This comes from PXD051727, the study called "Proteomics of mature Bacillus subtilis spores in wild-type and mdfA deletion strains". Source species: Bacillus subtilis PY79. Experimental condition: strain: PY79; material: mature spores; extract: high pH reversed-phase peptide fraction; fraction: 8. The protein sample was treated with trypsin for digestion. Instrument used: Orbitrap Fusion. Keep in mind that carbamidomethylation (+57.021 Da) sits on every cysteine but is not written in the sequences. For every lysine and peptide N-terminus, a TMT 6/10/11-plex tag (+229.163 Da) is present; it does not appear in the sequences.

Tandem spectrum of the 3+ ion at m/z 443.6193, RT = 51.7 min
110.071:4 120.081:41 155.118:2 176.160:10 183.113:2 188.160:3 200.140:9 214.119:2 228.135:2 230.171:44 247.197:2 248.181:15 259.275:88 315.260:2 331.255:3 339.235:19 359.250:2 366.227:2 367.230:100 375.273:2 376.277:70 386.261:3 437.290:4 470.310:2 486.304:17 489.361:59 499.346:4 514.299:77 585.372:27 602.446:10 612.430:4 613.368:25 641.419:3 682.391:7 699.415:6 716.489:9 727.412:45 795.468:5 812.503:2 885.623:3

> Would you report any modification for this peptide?
None to report.

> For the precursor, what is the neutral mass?
1327.836 Da, from (m/z − 1.00728) × 3.

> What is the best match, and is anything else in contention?
HFVNIIK
Confidence in the match: very high, 99%
Alternatives: n/a

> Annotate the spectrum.
367.230 → b1
514.299 → b2
376.277 → y1
489.361 → y2
727.412 → b4
230.171 → tag ion
120.081 → imm F
585.372 → a3
613.368 → b3
339.235 → a1
486.304 → a2
602.446 → y3
716.489 → y4
200.140 → int NI-CO
699.415 → a4
110.071 → imm H
359.250 → y1-NH3
214.119 → int VN
228.135 → int NI

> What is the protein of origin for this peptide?
Surfactin synthase subunit 2 (srfAB, Q04747), residues 1454 to 1460.

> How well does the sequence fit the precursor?
A theoretical m/z of 443.6200 puts the error at -1.6 ppm.

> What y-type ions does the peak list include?
y1, y2, y3 and y4.

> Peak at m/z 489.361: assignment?
What appears at m/z 489.361 is y2, namely the last 2 residues (IK), charge 1+.